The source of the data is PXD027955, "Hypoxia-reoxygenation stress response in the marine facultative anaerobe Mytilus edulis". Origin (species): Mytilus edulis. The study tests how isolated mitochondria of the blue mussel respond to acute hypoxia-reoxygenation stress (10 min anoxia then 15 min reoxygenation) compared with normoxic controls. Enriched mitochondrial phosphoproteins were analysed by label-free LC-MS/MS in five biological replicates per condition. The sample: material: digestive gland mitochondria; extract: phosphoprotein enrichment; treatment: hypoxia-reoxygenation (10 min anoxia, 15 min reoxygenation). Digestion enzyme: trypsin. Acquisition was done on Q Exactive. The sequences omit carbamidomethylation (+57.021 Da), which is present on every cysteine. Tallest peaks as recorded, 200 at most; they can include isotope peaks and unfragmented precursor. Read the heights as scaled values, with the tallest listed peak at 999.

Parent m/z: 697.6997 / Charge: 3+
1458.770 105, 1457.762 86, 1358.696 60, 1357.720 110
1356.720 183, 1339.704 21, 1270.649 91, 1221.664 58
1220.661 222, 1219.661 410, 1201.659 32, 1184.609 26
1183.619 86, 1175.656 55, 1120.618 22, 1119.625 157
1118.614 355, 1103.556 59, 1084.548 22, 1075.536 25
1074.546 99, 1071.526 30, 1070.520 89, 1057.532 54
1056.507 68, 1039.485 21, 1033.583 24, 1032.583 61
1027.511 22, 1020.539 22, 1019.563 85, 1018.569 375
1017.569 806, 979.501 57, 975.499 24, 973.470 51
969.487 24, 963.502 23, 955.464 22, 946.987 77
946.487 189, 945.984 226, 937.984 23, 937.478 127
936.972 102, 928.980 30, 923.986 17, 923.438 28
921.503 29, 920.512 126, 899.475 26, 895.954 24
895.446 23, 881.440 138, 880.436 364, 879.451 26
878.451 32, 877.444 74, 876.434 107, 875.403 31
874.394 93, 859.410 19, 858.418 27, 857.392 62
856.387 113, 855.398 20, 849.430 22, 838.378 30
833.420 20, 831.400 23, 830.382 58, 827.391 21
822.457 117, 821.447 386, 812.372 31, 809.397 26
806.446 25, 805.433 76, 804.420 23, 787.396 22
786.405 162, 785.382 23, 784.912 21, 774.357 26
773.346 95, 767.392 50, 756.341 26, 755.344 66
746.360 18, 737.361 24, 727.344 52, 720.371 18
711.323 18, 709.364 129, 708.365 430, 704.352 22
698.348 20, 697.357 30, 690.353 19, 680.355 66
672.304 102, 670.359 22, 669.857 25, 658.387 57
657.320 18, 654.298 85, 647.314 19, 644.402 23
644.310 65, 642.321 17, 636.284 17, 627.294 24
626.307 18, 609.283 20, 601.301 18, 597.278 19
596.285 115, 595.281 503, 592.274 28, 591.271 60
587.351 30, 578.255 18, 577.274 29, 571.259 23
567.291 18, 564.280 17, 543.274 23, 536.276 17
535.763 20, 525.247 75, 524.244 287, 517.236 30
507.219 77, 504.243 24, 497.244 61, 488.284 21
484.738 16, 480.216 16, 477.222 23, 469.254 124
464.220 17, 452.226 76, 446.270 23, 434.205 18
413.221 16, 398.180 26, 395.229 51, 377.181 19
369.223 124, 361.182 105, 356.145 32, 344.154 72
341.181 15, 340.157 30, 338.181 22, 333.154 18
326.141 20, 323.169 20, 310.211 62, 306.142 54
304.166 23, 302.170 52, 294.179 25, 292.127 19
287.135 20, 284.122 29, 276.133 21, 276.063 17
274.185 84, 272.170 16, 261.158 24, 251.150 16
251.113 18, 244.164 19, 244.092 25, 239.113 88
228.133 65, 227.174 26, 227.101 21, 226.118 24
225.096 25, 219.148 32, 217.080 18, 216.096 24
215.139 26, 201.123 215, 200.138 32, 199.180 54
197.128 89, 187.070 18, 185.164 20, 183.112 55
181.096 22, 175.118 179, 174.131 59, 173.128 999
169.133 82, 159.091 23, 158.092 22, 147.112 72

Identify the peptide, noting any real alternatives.
SITGFQTHTTPVLLAYGER, probability 0.99

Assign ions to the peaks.
175.12 y1
361.18 y3
181.10 y3 2+
524.24 y4
595.28 y5
708.37 y6
821.45 y7
920.51 y8
1017.57 y9
1118.61 y10
1219.66 y11
1356.72 y12
1457.76 y13
945.98 y17 2+
201.12 b2
302.17 b3
973.47 b9
158.09 y1-NH3
287.14 y2-NH3
344.15 y3-NH3
507.22 y4-NH3
577.27 y5-H2O
578.26 y5-NH3
690.35 y6-H2O
804.42 y7-NH3
1201.66 y11-H2O
1339.70 y12-NH3
669.86 y12-H2O 2+
936.97 y17-H2O 2+
183.11 b2-H2O
341.18 b4-H2O
855.40 b8-NH3
955.46 b9-H2O
1056.51 b10-H2O
173.13 a2
169.13 PV-CO internal
187.07 GE internal
197.13 PV internal
199.18 LL-CO internal
215.14 IT internal
227.17 LL internal
239.11 TH internal
276.13 FQ internal
292.13 AYG internal
306.14 TGF internal
310.21 PVL internal
333.15 GFQ internal
340.16 THT internal
377.18 FQT internal
434.21 TGFQ internal
174.13 a2 13C
525.25 y4 13C
596.29 y5 13C
670.36 y12-H2O 2+ 13C
709.36 y6 13C
822.46 y7 13C
937.48 y17-H2O 2+ 13C
937.98 y17-H2O 2+ 13C2
946.49 y17 2+ 13C
946.99 y17 2+ 13C2
1018.57 y9 13C
1119.63 y10 13C
1120.62 y10 13C2
1220.66 y11 13C
1221.66 y11 13C2
1357.72 y12 13C
1458.77 y13 13C

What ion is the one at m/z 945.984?
The signal at m/z 945.984 is annotated y17 2+: the last 17 residues (TGFQTHTTPVLLAYGER), charge 2+.

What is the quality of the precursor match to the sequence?
Theory gives m/z 697.7005; the error is then -1.1 ppm.

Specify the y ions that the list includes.
y1, y3, y4, y5, y6, y7, y8, y9, y10, y11, y12, y13 and y17.